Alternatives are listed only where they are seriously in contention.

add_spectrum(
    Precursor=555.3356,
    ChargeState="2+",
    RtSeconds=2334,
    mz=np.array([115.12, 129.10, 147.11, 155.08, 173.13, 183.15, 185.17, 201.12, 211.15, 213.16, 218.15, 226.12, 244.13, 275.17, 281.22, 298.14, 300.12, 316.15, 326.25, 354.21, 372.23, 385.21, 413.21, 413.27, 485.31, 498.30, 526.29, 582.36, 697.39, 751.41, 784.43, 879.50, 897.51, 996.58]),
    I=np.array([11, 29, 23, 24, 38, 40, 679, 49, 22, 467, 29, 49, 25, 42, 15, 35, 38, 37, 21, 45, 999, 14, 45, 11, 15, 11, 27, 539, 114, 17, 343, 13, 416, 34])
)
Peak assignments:
| m/z | ion |
|---|---|
| 147.11 | y1 |
| 218.15 | y2 |
| 275.17 | y3 |
| 372.23 | y4 |
| 485.31 | y5 |
| 582.36 | y6 |
| 697.39 | y7 |
| 784.43 | y8 |
| 897.51 | y9 |
| 996.58 | y10 |
| 213.16 | b2 |
| 326.25 | b3 |
| 413.27 | b4 |
| 129.10 | y1-18 |
| 201.12 | y2-17 |
| 354.21 | y4-18 |
| 879.50 | y9-18 |
| 185.17 | a2 |
| 155.08 | int. PG |
| 183.15 | int. PI-28 |
| 211.15 | int. PI |
| 226.12 | int. PGA |
| 298.14 | int. ISD-18 |
| 300.12 | int. SDP |
| 316.15 | int. ISD |
| 413.21 | int. ISDP |
Best hit: LVISDPIPGAK
Confidence in the match: confident, 99%
PTMs: none
Molecular formula: C51H88N12O15
Theoretical neutral mass: 1108.6492 Da
Precursor error: +6.7 ppm
Backbone bonds with an ion: 10 of 10
Protein's organism: Homo sapiens
Stretches of unproven order: none

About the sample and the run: Species: Homo sapiens. Fragmentation method: HCD.